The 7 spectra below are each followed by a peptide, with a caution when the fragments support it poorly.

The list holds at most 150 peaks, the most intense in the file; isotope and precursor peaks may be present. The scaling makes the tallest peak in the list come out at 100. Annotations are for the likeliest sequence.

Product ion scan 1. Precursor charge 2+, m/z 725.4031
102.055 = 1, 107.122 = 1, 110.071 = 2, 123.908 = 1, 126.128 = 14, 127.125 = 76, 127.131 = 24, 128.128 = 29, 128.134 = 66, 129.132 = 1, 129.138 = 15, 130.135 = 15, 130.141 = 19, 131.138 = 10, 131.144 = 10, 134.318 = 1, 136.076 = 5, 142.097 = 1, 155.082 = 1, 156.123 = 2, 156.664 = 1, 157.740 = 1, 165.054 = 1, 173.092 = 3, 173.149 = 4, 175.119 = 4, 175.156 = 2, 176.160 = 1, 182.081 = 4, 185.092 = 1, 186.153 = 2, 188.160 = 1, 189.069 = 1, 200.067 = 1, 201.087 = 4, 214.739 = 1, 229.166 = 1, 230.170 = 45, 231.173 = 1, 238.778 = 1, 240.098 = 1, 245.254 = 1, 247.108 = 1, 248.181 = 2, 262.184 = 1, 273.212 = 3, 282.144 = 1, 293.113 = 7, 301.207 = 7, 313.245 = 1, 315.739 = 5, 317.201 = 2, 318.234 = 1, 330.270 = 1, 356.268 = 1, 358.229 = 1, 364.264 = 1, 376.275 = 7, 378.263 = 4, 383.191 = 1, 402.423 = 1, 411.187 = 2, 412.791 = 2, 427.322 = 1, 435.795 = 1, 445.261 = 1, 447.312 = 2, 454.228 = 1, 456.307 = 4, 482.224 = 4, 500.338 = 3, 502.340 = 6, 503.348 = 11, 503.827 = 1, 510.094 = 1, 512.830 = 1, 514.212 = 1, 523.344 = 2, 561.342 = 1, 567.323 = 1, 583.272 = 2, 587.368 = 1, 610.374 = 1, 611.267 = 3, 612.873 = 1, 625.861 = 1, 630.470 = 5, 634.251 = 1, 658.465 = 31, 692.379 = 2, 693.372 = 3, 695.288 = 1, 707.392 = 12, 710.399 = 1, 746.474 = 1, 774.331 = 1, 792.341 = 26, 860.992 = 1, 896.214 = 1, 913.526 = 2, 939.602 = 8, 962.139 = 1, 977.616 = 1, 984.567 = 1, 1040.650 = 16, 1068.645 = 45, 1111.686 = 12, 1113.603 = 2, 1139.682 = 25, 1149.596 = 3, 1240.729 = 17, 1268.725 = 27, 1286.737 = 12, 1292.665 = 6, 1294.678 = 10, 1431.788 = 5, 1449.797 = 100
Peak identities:
182.081: y1
695.288: y6
792.341: y7
1149.596: y8
301.207: b1
658.465: b2
939.602: b5
1068.645: b6
1139.682: b7
1268.725: b8
293.113: y2-H2O
774.331: y7-H2O
561.342: b7-H2O^2
625.861: b8-H2O^2
273.212: a1
630.470: a2
1040.650: a6
1111.686: a7
1240.729: a8
1449.797: precursor
282.144: int(PPS)
411.187: int(PPSE)
482.224: int(PPSEA)
514.212: int(PSEAE)
611.267: int(PPSEAE)
102.055: imm. E
136.076: imm. Y
230.170: cleaved tag
126.128: tag reporter
127.125: tag reporter
127.131: tag reporter
128.128: tag reporter
128.134: tag reporter
129.132: tag reporter
129.138: tag reporter
130.135: tag reporter
130.141: tag reporter
131.138: tag reporter
131.144: tag reporter
231.173: cleaved tag iso1
Peptide: [TMT6plex]-AK[TMT6plex]PPSEAEY
ID confidence: 0.99
Mods: a TMT 6/10/11-plex tag on the N-terminus and a TMT 6/10/11-plex tag on K2
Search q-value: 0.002
Source protein: Epidermal growth factor receptor kinase substrate 8-like protein 1 (EPS8L1, Q8TE68)
Precursor neutral mass: 1448.792 Da
Order not shown by the fragments: P4-S5

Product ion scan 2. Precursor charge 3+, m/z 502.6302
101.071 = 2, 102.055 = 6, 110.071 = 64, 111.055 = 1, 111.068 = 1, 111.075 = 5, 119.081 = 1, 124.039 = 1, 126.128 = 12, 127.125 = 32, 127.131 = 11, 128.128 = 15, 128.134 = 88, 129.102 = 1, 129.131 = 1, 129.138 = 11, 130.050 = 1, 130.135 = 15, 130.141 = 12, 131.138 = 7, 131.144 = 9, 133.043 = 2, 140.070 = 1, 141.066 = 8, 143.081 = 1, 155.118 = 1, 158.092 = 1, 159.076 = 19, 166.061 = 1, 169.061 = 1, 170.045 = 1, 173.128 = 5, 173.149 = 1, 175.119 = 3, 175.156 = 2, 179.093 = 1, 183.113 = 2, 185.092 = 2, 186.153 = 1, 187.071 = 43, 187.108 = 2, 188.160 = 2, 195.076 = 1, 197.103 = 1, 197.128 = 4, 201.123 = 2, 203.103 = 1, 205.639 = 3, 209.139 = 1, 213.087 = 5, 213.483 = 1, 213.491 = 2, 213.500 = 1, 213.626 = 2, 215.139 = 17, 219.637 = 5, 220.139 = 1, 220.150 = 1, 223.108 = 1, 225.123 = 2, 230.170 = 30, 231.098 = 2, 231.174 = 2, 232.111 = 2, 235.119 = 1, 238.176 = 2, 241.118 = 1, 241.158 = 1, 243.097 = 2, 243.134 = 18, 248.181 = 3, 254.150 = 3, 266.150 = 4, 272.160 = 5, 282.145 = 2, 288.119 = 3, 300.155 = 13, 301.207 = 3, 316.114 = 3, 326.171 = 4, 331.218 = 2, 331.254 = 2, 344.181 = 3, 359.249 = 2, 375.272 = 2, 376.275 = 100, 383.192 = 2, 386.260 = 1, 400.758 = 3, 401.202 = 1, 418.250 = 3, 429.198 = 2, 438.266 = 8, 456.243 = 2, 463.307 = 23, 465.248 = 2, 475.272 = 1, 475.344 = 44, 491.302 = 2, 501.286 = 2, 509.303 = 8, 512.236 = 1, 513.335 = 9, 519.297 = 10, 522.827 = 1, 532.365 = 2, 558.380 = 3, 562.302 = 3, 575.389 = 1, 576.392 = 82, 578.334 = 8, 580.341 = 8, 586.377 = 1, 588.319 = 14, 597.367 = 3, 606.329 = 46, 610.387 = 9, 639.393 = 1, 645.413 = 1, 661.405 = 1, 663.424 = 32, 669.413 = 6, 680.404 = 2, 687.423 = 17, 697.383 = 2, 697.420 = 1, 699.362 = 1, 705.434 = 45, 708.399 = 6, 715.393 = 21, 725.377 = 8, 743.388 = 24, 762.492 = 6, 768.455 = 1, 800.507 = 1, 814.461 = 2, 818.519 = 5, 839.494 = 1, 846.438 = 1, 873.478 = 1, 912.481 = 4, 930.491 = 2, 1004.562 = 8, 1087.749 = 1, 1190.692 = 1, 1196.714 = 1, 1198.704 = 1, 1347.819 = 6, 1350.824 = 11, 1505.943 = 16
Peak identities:
376.275: y1
463.307: y2
576.392: y3
663.424: y4
762.492: y5
331.218: b1
418.250: b2
519.297: b3
606.329: b4
743.388: b5
465.248: b7^2
359.249: y1-NH3
558.380: y3-H2O
645.413: y4-H2O
588.319: b4-H2O
725.377: b5-H2O
456.243: b7-H2O^2
491.302: a3
578.334: a4
715.393: a5
173.128: int(SI-CO)
183.113: int(SI-H2O)
187.108: int(VS)
201.123: int(SI)
110.071: imm. H
230.170: cleaved tag
126.128: tag reporter
127.125: tag reporter
127.131: tag reporter
128.128: tag reporter
128.134: tag reporter
129.131: tag reporter
129.138: tag reporter
130.135: tag reporter
130.141: tag reporter
131.138: tag reporter
131.144: tag reporter
111.075: imm. H iso1
231.174: cleaved tag iso1
Peptide: [TMT6plex]-TSTSHVSISK[TMT6plex] isolated at M+1
ID confidence: 0.99
Mods: a TMT 6/10/11-plex tag on the N-terminus and a TMT 6/10/11-plex tag on K10
Source protein: Mucin-5AC (MUC5AC, P98088)
Precursor neutral mass: 1504.869 Da (M+1 peak)
Order not shown by the fragments: none

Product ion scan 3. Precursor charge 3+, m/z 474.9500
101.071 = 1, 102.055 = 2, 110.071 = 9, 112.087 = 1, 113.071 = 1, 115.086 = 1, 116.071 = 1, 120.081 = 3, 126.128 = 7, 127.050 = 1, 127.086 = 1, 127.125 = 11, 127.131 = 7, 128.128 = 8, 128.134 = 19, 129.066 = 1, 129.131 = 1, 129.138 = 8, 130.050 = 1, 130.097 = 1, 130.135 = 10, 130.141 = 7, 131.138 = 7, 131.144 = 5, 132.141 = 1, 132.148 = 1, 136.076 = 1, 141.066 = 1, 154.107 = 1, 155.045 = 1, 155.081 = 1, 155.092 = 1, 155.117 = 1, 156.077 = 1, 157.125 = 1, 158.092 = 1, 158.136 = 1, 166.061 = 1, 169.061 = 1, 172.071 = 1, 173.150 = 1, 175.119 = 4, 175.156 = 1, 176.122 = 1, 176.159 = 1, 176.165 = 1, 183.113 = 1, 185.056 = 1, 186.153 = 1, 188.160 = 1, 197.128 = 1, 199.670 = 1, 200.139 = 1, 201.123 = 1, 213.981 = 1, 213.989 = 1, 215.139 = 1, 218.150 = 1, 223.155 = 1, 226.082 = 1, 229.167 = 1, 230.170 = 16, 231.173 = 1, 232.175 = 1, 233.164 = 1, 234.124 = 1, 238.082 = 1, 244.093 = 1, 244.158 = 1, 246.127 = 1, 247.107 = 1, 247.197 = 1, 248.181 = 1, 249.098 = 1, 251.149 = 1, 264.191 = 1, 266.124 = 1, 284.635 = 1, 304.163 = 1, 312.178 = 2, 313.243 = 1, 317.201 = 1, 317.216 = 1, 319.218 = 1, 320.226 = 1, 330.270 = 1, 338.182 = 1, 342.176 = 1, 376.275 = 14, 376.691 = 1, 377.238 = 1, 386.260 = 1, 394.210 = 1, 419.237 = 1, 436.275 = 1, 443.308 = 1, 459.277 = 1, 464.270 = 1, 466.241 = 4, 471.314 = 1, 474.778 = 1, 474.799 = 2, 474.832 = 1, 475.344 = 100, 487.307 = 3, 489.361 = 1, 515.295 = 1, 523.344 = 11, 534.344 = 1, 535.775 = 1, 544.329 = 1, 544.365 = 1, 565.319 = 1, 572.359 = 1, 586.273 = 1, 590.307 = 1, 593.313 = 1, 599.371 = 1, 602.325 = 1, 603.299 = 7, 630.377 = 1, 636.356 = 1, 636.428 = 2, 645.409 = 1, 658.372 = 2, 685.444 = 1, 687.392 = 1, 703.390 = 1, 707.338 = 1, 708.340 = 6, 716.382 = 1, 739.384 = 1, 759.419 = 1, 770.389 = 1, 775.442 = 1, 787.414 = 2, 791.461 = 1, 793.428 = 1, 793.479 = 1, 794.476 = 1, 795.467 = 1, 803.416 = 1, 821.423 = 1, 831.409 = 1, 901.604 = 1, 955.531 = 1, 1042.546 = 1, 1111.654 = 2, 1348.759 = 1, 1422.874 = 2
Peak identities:
376.275: y1
523.344: y2
636.428: y3
487.307: b2
244.158: b2^2
544.329: b3
658.372: b4
787.414: b5
394.210: b5^2
770.389: b5-NH3
330.270: a1
630.377: a4
759.419: a5
102.055: imm. E
120.081: imm. F
230.170: cleaved tag
126.128: tag reporter
127.125: tag reporter
127.131: tag reporter
128.128: tag reporter
128.134: tag reporter
129.131: tag reporter
129.138: tag reporter
130.135: tag reporter
130.141: tag reporter
131.138: tag reporter
131.144: tag reporter
132.141: tag reporter iso1
132.148: tag reporter iso1
231.173: cleaved tag iso1
232.175: cleaved tag iso2
Peptide: K[TMT6plex]EGNELFK[TMT6plex]
ID confidence: 0.85
Mods: a TMT 6/10/11-plex tag on K1 and a TMT 6/10/11-plex tag on K8
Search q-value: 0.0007
Source protein: Protein unc-45 homolog A (UNC45A, Q9H3U1)
Precursor neutral mass: 1421.828 Da
Order not shown by the fragments: K1-E2

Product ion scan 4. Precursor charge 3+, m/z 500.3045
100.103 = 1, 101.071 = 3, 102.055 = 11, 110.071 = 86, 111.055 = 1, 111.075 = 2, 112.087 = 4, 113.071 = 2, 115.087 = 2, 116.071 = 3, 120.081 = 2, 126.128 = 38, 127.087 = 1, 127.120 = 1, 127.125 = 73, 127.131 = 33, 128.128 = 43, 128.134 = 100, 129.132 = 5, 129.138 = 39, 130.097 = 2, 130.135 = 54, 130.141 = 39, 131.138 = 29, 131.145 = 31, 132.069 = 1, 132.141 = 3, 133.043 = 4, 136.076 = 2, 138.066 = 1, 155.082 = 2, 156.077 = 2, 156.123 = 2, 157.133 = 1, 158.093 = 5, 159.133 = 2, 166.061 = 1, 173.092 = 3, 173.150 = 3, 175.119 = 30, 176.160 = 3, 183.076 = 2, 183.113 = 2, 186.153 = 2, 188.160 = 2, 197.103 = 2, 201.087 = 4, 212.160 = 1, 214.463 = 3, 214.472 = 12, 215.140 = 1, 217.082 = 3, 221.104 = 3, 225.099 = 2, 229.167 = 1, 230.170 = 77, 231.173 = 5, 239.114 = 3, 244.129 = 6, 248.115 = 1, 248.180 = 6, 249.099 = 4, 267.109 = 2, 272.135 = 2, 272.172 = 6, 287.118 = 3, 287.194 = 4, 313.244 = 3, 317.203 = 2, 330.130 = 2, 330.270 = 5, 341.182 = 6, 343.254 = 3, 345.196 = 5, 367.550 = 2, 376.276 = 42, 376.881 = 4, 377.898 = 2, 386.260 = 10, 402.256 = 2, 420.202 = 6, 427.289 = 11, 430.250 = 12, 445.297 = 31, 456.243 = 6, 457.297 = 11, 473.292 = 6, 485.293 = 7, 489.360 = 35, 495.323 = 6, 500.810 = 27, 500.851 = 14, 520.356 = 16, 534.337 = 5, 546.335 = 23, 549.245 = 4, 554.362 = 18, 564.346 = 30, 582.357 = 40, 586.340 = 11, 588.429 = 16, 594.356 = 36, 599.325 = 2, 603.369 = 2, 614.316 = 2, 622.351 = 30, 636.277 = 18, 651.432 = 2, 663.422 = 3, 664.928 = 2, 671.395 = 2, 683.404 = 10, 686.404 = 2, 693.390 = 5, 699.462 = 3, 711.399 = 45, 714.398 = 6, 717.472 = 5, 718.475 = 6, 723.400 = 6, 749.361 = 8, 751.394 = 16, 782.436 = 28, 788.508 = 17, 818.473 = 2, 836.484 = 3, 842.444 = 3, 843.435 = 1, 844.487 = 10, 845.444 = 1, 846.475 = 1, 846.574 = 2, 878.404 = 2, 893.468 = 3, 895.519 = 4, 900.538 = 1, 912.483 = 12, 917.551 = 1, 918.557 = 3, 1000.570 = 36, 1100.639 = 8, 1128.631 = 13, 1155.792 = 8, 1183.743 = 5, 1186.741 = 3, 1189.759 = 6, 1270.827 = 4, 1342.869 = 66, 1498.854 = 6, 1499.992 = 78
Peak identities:
376.276: y1
489.360: y2
588.429: y3
717.472: y4
788.508: y5
917.551: y6
445.297: b2
582.357: b3
711.399: b4
782.436: b5
456.243: b6^2
699.462: y4-H2O
427.289: b2-H2O
564.346: b3-H2O
693.390: b4-H2O
893.468: b6-H2O
330.270: a1
554.362: a3
683.404: a4
330.130: int(EAE)
102.055: imm. E
110.071: imm. H
230.170: cleaved tag
126.128: tag reporter
127.120: tag reporter
127.125: tag reporter
127.131: tag reporter
128.128: tag reporter
128.134: tag reporter
129.132: tag reporter
129.138: tag reporter
130.135: tag reporter
130.141: tag reporter
131.138: tag reporter
131.145: tag reporter
111.075: imm. H iso1
132.141: tag reporter iso1
231.173: cleaved tag iso1
Peptide: K[TMT6plex]SHEAEVLK[TMT6plex]
ID confidence: 0.98
Mods: a TMT 6/10/11-plex tag on K1 and a TMT 6/10/11-plex tag on K9
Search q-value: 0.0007
Source protein: Stathmin (STMN1, P16949)
Precursor neutral mass: 1497.892 Da
Order not shown by the fragments: K1-S2

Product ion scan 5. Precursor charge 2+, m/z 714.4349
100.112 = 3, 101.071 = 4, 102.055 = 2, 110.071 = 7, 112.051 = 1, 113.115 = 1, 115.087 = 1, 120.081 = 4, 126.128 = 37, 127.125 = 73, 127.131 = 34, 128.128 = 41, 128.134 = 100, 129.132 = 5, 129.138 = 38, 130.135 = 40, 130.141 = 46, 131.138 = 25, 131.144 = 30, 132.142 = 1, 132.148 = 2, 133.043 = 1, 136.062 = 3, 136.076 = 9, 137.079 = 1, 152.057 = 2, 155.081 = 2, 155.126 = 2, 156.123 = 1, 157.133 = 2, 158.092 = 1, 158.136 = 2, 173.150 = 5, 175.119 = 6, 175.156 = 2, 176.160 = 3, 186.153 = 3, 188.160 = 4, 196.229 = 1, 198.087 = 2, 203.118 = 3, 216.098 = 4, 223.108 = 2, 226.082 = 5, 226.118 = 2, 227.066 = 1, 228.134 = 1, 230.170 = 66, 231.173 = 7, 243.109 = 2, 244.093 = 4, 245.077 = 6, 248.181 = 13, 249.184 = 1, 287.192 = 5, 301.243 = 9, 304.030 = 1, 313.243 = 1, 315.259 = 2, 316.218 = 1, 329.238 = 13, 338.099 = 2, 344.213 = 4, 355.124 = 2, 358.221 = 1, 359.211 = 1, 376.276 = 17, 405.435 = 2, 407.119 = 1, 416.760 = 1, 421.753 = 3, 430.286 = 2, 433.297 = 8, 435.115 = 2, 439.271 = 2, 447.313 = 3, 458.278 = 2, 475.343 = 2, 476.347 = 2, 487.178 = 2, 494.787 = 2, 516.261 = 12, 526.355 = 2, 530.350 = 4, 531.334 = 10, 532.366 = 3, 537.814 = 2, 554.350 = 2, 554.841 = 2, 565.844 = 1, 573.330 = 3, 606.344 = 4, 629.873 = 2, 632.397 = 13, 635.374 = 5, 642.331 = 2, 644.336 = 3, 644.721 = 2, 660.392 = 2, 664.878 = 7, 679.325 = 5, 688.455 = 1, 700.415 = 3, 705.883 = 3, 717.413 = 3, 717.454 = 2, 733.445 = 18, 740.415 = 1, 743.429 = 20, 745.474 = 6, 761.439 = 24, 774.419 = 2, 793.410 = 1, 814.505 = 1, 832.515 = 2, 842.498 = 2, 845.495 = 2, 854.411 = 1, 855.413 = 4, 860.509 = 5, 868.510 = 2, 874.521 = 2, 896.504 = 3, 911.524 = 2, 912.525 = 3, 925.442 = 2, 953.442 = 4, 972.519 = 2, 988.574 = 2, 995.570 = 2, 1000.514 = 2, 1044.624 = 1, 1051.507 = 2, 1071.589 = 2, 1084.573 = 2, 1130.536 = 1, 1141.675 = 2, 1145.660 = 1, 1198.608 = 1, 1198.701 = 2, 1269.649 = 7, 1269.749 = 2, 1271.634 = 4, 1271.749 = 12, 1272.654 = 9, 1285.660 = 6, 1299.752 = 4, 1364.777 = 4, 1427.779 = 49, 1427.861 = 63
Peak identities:
376.276: y1
433.297: y2
532.366: y3
688.455: y5
745.474: y6
874.521: y7
1044.624: y9
1141.675: y10
287.192: b1
554.350: b4
740.415: b6
896.504: b8
995.570: b9
526.355: a4
868.510: a8
1427.861: precursor
102.055: imm. E
230.170: cleaved tag
126.128: tag reporter
127.125: tag reporter
127.131: tag reporter
128.128: tag reporter
128.134: tag reporter
129.132: tag reporter
129.138: tag reporter
130.135: tag reporter
130.141: tag reporter
131.138: tag reporter
131.144: tag reporter
132.142: tag reporter iso1
132.148: tag reporter iso1
231.173: cleaved tag iso1
Peptide: [TMT6plex]-GPGLEGGVVGK[TMT6plex]
ID confidence: 0.70
Precursor neutral mass: 1426.855 Da

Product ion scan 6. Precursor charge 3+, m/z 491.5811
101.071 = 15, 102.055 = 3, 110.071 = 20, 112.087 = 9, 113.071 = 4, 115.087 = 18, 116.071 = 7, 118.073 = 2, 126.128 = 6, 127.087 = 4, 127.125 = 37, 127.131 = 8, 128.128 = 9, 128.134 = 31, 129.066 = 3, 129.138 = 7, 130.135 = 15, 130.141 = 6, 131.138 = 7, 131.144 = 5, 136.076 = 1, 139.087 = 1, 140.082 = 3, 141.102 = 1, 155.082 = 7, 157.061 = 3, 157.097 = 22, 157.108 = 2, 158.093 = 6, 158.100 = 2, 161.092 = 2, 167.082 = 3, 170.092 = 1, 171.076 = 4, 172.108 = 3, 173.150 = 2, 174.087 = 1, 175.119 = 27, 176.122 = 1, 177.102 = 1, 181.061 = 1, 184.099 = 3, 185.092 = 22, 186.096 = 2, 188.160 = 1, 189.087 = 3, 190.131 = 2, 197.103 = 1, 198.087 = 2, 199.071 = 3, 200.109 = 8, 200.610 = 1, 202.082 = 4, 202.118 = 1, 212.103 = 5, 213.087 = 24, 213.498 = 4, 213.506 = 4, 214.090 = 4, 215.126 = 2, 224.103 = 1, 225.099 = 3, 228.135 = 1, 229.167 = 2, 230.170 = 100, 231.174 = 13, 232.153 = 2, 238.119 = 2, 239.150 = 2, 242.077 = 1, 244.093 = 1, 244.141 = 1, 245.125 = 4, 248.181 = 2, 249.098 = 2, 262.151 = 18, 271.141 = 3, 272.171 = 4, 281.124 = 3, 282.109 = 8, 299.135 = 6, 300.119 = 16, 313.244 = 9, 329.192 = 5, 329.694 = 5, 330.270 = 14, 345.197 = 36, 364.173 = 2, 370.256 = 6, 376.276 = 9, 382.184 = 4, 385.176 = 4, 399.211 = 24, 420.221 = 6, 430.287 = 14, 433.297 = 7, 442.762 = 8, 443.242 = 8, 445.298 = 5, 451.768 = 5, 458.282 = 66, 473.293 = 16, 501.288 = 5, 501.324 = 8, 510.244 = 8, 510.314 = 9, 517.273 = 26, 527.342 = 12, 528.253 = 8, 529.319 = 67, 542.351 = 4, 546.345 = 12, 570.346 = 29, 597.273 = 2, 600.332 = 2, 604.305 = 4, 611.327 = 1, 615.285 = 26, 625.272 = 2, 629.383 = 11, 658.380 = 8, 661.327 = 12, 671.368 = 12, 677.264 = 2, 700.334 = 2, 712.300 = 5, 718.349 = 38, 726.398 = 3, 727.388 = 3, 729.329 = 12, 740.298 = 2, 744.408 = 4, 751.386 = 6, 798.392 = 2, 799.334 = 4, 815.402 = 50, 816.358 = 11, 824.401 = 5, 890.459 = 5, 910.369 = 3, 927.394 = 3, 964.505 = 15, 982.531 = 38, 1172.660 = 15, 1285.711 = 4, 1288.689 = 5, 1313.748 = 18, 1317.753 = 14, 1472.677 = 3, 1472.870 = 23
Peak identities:
175.119: y1
262.151: y2
399.211: y3
200.109: y3^2
528.253: y4
615.285: y5
729.329: y6
816.358: y7
345.197: b1
458.282: b2
529.319: b3
744.408: b5
157.108: y1-H2O
158.093: y1-NH3
244.141: y2-H2O
245.125: y2-NH3
382.184: y3-NH3
510.244: y4-H2O
597.273: y5-H2O
712.300: y6-NH3
799.334: y7-NH3
927.394: y8-NH3
726.398: b5-H2O
727.388: b5-NH3
430.287: a2
501.324: a3
101.071: imm. Q
102.055: imm. E
110.071: imm. H
112.087: imm. R-NH3
230.170: cleaved tag
126.128: tag reporter
127.125: tag reporter
127.131: tag reporter
128.128: tag reporter
128.134: tag reporter
129.138: tag reporter
130.135: tag reporter
130.141: tag reporter
131.138: tag reporter
131.144: tag reporter
176.122: y1 iso1
200.610: y3^2 iso1
231.174: cleaved tag iso1
Peptide: [TMT6plex]-DLAQSNSEHSR
ID confidence: 0.99
Mods: a TMT 6/10/11-plex tag on the N-terminus
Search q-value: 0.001
Source protein: Phosphoribosylformylglycinamidine synthase (PFAS, O15067)
Precursor neutral mass: 1471.721 Da
Order not shown by the fragments: none

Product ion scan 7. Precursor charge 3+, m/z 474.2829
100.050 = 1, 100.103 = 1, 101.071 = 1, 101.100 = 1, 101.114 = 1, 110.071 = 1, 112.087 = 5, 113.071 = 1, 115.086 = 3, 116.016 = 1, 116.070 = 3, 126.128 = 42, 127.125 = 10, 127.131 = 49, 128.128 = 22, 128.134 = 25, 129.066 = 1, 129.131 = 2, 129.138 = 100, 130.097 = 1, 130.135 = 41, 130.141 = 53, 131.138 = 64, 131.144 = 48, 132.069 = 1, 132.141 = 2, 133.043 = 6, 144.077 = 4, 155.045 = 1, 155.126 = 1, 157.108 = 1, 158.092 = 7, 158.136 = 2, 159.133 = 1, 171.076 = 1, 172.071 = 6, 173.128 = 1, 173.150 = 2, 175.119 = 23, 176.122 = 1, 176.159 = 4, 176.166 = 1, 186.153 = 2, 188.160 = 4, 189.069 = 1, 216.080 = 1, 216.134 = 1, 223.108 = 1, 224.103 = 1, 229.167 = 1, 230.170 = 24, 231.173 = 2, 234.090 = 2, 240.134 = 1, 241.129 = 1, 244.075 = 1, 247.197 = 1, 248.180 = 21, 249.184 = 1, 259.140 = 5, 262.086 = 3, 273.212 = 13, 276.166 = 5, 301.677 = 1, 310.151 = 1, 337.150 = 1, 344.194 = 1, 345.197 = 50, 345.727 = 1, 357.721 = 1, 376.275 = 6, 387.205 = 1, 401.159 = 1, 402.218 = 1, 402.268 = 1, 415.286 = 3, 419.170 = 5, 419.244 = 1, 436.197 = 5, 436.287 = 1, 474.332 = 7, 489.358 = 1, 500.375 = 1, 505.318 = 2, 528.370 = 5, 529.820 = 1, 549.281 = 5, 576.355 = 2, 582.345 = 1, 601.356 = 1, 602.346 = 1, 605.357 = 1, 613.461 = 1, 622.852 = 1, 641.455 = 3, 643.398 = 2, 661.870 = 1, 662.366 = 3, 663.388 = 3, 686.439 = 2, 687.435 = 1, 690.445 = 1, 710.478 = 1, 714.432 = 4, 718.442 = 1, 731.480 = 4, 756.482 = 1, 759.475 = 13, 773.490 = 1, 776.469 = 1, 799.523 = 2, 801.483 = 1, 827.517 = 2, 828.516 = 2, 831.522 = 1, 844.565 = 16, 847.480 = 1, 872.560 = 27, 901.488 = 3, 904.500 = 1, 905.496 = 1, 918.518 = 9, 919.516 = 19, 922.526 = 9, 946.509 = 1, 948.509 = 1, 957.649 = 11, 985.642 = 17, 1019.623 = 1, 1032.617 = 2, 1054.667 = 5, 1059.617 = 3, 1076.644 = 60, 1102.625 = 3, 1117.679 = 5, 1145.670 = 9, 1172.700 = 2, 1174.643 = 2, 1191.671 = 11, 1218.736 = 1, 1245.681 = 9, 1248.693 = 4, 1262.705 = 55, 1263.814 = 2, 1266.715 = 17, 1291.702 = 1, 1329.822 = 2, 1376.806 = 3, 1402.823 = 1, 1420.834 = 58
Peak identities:
175.119: y1
276.166: y2
436.197: y3
549.281: y4
662.366: y5
1019.623: y6
1076.644: y7
345.197: b1
402.218: b2
759.475: b3
872.560: b4
985.642: b5
1145.670: b6
157.108: y1-H2O
158.092: y1-NH3
259.140: y2-NH3
419.170: y3-NH3
1059.617: y7-NH3
529.820: y7-H2O^2
731.480: a3
844.565: a4
957.649: a5
1117.679: a6
1420.834: precursor
387.205: int(LIC[Carbamidomethyl])
528.370: int(GK[TMT6plex]L)
641.455: int(GK[TMT6plex]LI)
112.087: imm. R-NH3
133.043: imm. C(cam)
230.170: cleaved tag
126.128: tag reporter
127.125: tag reporter
127.131: tag reporter
128.128: tag reporter
128.134: tag reporter
129.131: tag reporter
129.138: tag reporter
130.135: tag reporter
130.141: tag reporter
131.138: tag reporter
131.144: tag reporter
132.141: tag reporter iso1
176.122: y1 iso1
231.173: cleaved tag iso1
Peptide: [TMT6plex]-N[Deamidated]GK[TMT6plex]LIC[Carbamidomethyl]TR
ID confidence: 0.99
Mods: a TMT 6/10/11-plex tag on the N-terminus, deamidation on N1, a TMT 6/10/11-plex tag on K3 and carbamidomethylation on C6
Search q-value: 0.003
Source protein: Serine protease inhibitor Kazal-type 5 (SPINK5, Q9NQ38)
Precursor neutral mass: 1419.827 Da
Order not shown by the fragments: none

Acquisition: The sample was sourced from Homo sapiens. Proteins were digested with trypsin. Instrument = Q Exactive HF-X. Multiply charged fragments may be listed at their singly charged m/z, since the data were charge-deconvoluted.